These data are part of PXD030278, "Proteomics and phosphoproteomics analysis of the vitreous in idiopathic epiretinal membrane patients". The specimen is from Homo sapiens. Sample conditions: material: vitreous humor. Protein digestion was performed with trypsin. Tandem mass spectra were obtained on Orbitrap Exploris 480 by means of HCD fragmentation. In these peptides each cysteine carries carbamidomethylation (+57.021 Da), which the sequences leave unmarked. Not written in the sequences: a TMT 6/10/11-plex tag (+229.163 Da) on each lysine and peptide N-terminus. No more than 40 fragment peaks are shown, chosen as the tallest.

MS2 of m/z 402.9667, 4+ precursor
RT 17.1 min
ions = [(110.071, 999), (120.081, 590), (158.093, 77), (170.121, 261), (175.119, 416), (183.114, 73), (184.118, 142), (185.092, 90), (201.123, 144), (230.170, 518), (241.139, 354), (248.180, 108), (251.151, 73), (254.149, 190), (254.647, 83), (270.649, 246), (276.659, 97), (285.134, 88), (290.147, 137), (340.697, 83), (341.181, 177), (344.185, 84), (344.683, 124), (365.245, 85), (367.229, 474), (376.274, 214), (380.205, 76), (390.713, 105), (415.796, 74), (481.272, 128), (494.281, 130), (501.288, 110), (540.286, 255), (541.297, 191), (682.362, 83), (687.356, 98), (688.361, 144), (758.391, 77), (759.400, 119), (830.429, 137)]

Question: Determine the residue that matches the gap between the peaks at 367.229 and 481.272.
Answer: The gap equals 114.043 and corresponds to asparagine (N), which has a residue mass of 114.043.

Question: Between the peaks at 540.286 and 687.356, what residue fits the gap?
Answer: Here the gap is 147.070, a match for phenylalanine (F) with its residue mass of 147.068.

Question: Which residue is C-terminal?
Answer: R (arginine).

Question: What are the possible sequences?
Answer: HNAEVAAFHLDR (0.99)

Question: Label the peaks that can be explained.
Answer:
110.071 → Imm-H
120.081 → Imm-F
158.093 → y1-NH3
175.119 → y1
184.118 → b1++
230.170 → cleaved tag
241.139 → b2++
251.151 → internal-HL
270.649 → y4++
276.659 → b3++
285.134 → internal-FH
290.147 → y2
341.181 → b4++
344.185 → y5++
367.229 → b1
390.713 → b5++
481.272 → b2
540.286 → y4
687.356 → y5
758.391 → y6